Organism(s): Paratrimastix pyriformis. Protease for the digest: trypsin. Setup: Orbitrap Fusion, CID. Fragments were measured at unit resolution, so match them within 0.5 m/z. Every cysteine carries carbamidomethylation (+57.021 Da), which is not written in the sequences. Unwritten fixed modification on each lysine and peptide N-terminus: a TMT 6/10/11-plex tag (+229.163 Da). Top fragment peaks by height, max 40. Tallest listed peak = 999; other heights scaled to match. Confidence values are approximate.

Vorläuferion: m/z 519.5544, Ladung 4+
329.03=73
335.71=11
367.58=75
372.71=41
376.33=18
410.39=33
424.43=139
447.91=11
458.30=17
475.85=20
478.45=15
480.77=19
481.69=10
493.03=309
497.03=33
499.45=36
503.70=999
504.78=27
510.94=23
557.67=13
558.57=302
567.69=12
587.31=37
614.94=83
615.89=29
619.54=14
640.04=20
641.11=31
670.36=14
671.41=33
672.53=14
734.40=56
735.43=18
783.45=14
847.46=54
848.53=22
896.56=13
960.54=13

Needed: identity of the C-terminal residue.
Lysine, K.

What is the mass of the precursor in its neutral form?
The neutral mass is 2074.188 Da, from (m/z − 1.00728) × 4.

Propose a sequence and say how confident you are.
DLEM[+15.9949]LLMHNKK
Estimated probability: 99%

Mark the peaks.
424.43 is b5++ or y3++ | 493.03 is y4++ | 558.57 is y5++ | 587.31 is b3 | 614.94 is b8++ or y6++ | 671.41 is y7++ | 734.40 is b4 | 735.43 is b4 iso1 | 847.46 is b5 | 848.53 is b5 iso1 | 960.54 is b6